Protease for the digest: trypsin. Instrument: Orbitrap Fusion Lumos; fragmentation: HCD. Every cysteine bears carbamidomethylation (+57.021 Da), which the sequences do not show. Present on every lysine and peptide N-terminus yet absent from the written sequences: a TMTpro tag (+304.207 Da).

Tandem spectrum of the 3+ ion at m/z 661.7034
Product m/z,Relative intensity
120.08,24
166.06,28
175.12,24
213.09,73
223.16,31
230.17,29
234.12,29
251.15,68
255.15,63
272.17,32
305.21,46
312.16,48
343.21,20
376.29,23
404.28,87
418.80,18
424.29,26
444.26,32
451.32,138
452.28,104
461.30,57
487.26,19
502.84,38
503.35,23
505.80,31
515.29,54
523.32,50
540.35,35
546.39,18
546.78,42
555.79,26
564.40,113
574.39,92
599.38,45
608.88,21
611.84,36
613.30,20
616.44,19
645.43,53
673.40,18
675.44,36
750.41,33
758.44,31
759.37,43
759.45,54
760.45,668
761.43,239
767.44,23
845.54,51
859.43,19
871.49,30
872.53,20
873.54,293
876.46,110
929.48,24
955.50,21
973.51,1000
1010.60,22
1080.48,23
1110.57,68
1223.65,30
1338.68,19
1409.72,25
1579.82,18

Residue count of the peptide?
It contains 16 residues.

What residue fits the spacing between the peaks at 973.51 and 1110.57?
The gap is 137.06, which matches histidine (H), residue mass 137.06.

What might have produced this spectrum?
VGLADLHPDVFATAPR, 99%

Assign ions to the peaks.
120.08 is imm. F, 175.12 is y_1, 213.09 is int(PD), 223.16 is int(LH-CO), 251.15 is int(LH), 255.15 is y_2-NH3, 272.17 is y_2, 305.21 is intact tag, 312.16 is int(PDV), 343.21 is y_3, 376.29 is a_1, 404.28 is b_1, 444.26 is y_4, 461.30 is b_2, 487.26 is y_9++, 505.80 is b_7++, 515.29 is y_5, 546.39 is a_3, 546.78 is y_10-H2O++, 555.79 is y_10++, 574.39 is b_3, 611.84 is b_9++, 645.43 is b_4, 760.45 is b_5, 761.43 is y_7, 845.54 is a_6, 859.43 is y_8-NH3, 873.54 is b_6, 876.46 is y_8, 955.50 is y_9-H2O, 973.51 is y_9, 1010.60 is b_7, 1110.57 is y_10, 1223.65 is y_11, 1338.68 is y_12, 1409.72 is y_13, 1579.82 is y_15